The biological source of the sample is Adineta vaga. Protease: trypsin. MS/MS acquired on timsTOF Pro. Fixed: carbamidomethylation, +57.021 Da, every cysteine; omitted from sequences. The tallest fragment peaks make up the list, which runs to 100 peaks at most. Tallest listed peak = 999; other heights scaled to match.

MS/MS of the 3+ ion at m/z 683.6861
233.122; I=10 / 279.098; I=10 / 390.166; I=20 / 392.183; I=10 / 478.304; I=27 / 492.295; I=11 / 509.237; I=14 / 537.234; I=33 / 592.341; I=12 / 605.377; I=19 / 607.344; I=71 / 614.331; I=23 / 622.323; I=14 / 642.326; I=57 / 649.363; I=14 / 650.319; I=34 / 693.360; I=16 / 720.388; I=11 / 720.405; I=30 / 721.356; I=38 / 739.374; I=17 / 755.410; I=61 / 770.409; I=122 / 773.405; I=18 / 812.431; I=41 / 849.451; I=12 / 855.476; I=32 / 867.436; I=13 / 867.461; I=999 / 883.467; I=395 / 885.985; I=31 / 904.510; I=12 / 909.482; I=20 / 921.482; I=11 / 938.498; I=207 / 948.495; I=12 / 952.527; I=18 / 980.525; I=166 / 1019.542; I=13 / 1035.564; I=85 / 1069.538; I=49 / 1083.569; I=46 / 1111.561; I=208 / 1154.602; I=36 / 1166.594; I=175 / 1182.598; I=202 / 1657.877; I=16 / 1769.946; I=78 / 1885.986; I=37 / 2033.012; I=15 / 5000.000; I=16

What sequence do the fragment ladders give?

Precursor m/z = 683.6861, charge = 3+, neutral mass = 2048.036 Da.

y series, C-terminal end first, starting from the mass of water plus a proton (19.018):
y? 478.304: +459.286 = residues not identified by this step
y? 607.344: +129.040 = E
y? 770.409: +163.065 = Y
y? 867.461: +97.052 = P
y? 938.498: +71.037 = A
y? 1069.538: +131.040 = M
y? 1166.594: +97.056 = P
y? 1657.877: +491.283 = residues not identified by this step
y? 1885.986: +228.109 = a gap that fits D + L/I, or E + V, or M + P (order open)
MH+ minus the last y ion: 163.06 = Y

In the b series, reading runs from the N-terminus and begins at a proton (1.007):
b2 279.098: +278.091 = a gap that fits D + Y, or F + M, or M + M(+15.99) (order open)
b3 392.183: +113.085 = L/I
b5 642.326: +250.143 = a gap that fits H + L/I (order open)
b6 755.410: +113.084 = L/I
b7 812.431: +57.021 = G
b8 883.467: +71.036 = A
b9 980.525: +97.058 = P
b10 1111.561: +131.036 = M
b11 1182.598: +71.037 = A

b 279.098 plus y 1885.986 differs from the neutral mass plus two protons by 115.03 = D

Partial sequence: YDL{250.143}LGAPMAPYE{459.286}. I and L are not distinguished.

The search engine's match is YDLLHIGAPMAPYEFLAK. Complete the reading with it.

250.143 = LH (calculated 250.143)
459.286 = FLAK (calculated 459.285)
Whole peptide: calculated 2048.044 Da, measured 2048.036.

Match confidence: firm
Interpreted peaks:
- 478.304: y4
- 607.344: y5
- 770.409: y6
- 867.461: y7
- 938.498: y8
- 1069.538: y9
- 1166.594: y10
- 1657.877: y15
- 885.985: y16 2+
- 1885.986: y17
- 279.098: b2
- 392.183: b3
- 642.326: b5
- 755.410: b6
- 812.431: b7
- 883.467: b8
- 980.525: b9
- 1111.561: b10
- 1182.598: b11
- 849.451: y7-H2O
- 614.331: a5
- 855.476: a8
- 952.527: a9
- 1083.569: a10
- 1154.602: a11
- 390.166: internal-PYE
- 537.234: internal-PYEF
- 650.319: internal-PYEFL
- 721.356: internal-PYEFLA